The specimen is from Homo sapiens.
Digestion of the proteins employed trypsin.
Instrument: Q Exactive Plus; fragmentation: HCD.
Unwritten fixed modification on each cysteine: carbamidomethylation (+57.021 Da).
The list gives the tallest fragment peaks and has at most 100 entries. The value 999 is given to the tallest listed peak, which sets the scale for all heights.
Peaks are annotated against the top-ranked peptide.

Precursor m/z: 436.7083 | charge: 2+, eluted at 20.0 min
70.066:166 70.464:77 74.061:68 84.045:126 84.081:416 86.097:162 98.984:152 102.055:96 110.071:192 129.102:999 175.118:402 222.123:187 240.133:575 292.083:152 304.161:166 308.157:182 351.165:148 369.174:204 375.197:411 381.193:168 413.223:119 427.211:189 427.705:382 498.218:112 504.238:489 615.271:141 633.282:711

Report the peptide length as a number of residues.
A total of 7 residues.

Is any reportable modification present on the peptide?
Yes. Present: cyclisation to pyroglutamate on the N-terminus.

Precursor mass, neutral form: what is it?
First m/z − 1.00728, then × 2: 871.402 Da.

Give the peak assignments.
| m/z | ion |
|---|---|
| 84.045 | a1 |
| 84.081 | immonium K-NH3 |
| 102.055 | immonium E |
| 175.118 | y1 |
| 222.123 | b2-H2O |
| 240.133 | b2 |
| 304.161 | y2 |
| 351.165 | b3-H2O |
| 369.174 | b3 |
| 375.197 | y3 |
| 381.193 | y6^2 |
| 427.705 | parent-H2O^2 |
| 498.218 | b4 |
| 504.238 | y4 |
| 615.271 | y5-H2O |
| 633.282 | y5 |

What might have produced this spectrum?
[Gln->pyro-Glu]-QKEEAER
Confidence in the match: 99%
Competing matches: none close

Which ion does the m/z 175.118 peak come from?
m/z 175.118 is assigned as y1, that is, the last residue (R), charge 1+.